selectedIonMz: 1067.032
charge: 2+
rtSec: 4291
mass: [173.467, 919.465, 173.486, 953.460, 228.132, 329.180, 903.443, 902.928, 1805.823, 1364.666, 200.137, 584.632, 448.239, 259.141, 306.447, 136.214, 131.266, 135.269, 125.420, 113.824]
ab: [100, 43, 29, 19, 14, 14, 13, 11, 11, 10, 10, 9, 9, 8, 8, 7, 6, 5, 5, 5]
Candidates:
* NITPLDDSGSTLPSSSLDSVK, probability 90%
Modified residues: none; Monoisotopic mass: 2132.0485 Da; Cleavages seen: 5 of 20; Source protein: Protein kinase C (ROHU_021861, A0A498MTD2)
Peak identities:
m/z 919.47: y9
m/z 953.46: y19^2
m/z 228.13: b2
m/z 329.18: b3
m/z 902.93: y18^2
m/z 1364.67: y14
m/z 200.14: a2
m/z 448.24: y4

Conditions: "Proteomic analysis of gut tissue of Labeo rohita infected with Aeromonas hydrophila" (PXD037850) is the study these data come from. The sample was obtained from Labeo rohita. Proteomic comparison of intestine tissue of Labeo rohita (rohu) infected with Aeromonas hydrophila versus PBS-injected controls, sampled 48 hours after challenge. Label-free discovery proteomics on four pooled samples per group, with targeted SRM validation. Digestion enzyme: trypsin. The mass spectrometer used was Orbitrap Fusion, with HCD as the fragmentation method.